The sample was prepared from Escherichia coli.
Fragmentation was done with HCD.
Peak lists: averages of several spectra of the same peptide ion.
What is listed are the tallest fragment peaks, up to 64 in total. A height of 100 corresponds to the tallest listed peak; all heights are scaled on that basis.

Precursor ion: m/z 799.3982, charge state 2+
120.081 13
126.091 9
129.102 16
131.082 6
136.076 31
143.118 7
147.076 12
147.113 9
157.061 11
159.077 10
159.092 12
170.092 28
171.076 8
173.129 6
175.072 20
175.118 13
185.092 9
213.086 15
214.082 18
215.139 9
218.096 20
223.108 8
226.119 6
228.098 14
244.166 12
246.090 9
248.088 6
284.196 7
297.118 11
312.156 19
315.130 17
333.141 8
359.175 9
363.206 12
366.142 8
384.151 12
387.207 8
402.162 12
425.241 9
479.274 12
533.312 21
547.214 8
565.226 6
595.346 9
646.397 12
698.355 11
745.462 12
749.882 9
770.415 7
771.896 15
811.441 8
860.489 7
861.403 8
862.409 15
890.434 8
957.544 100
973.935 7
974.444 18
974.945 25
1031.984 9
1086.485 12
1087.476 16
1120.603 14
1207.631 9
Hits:
#1 SSGTSYPDVLK(+43.01)C(+57.02)LK	0.60
#2 anything else	0.40
Assigned peaks: 136.08 [imm(Y)], 175.07 [b2], 214.08 [b3-H2O], 315.13 [b4-H2O], 129.10 [y1-H2O], 402.16 [b5-H2O], 147.08 [a2], 157.06 [b2-H2O], 147.11 [y1], 333.14 [b4], 565.23 [b6-H2O]